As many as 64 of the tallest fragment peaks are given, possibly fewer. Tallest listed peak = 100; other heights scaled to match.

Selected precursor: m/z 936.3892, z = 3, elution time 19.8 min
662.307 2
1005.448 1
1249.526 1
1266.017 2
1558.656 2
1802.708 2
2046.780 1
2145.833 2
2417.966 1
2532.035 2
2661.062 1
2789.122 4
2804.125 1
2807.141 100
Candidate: FELDGSEHGAEQEEDEDEVEQEEK [0.90]
Modified residues: none; Calculated mass: 2806.1213 Da; Mass error: +8.7 ppm; Cleavages seen: 8 of 23; Stretches of unproven order: F1-E2, D4-E14, D15-E16, D17-E18, E20-E22
Matched peaks: y5 (662.307), y8 (1005.448), y10 (1249.526), y21 (2417.966), y22(2+) (1266.017), b14 (1558.656), b16 (1802.708), b18 (2046.780), b19 (2145.833), b22 (2532.035), b23 (2661.062)

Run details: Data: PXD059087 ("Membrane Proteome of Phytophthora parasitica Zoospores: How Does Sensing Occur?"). This one is from Phytophthora nicotianae. Enzyme: trypsin. The mass spectrometer was timsTOF Pro.